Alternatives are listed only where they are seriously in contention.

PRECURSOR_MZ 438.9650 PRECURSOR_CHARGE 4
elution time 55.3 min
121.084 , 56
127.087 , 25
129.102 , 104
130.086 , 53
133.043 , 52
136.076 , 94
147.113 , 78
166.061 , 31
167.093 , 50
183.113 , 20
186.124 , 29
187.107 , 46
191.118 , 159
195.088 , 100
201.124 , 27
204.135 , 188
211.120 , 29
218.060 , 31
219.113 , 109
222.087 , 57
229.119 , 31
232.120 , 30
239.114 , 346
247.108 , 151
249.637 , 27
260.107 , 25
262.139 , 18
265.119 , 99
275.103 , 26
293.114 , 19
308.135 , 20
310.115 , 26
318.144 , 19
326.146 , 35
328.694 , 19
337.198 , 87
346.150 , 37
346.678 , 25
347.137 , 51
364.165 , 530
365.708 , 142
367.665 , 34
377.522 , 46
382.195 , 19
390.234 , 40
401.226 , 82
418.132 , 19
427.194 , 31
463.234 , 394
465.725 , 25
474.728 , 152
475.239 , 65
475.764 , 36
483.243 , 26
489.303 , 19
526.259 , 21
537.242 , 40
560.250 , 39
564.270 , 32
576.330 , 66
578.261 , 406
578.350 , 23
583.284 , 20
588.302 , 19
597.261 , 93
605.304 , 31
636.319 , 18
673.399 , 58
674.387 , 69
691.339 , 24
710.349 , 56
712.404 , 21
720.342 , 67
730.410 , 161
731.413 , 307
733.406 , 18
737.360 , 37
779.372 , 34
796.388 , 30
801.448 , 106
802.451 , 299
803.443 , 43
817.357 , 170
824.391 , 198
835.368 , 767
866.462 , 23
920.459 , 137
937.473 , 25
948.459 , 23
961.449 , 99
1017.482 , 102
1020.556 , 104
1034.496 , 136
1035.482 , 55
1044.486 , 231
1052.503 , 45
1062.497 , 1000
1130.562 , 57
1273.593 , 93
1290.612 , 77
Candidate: THSTVGHDLNLDVC(+57.02)GK
Confidence: confident
Other contenders: n/a
Chemical formula: C72H117N23O26S
Monoisotopic mass: 1751.8261 Da
Precursor mass error: +2.7 ppm
Share of listed intensity explained: 60%
Bond coverage: 14 of 15
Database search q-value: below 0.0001
Measured neutral mass: 1751.831 Da
Fragment ions: 129.102 y1-H2O; 130.086 y1-NH3; 133.043 imm. C(cam); 147.113 y1; 167.093 internal-GH-CO; 183.113 internal-TV-H2O; 186.124 y2-H2O; 187.107 y2-NH3; 195.088 internal-GH; 201.124 internal-TV; 204.135 y2; 211.120 a2; 218.060 internal-C(+57.02)G; 229.119 internal-DL; 232.120 y4²⁺; 239.114 b2; 260.107 internal-VC(+57.02); 308.135 b3-H2O; 310.115 internal-GHD; 326.146 b3; 347.137 y3-NH3; 364.165 y3; 427.194 b4; 463.234 y4; 465.725 b9-H2O²⁺; 474.728 b9²⁺; 526.259 b5; 560.250 y5-H2O; 578.261 y5; 583.284 b6; 691.339 y6; 720.342 b7; 817.357 b8-H2O; 835.368 b8; 920.459 a9; 948.459 b9; 1034.496 a10; 1044.486 b10-H2O; 1062.497 b10; 1273.593 b12-NH3; 1290.612 b12
Apparently also in the isolation window: EYAFAGPSVKDK (3+, m/z 437.89): 262.139 y2; 293.114 b2; 390.234 y3; 489.303 y4; 730.410 y7; 801.448 y8

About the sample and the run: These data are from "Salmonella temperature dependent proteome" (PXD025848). Source organism: Salmonella enterica subsp. enterica serovar Typhimurium str. 14028S. Sample conditions: strain: 14028s (NCTC 12023); genotype: wild type; material: whole cell lysate; treatment: growth temperature 20 °C; medium: LB medium. Digest: trypsin. Note that the instrument was Q Exactive.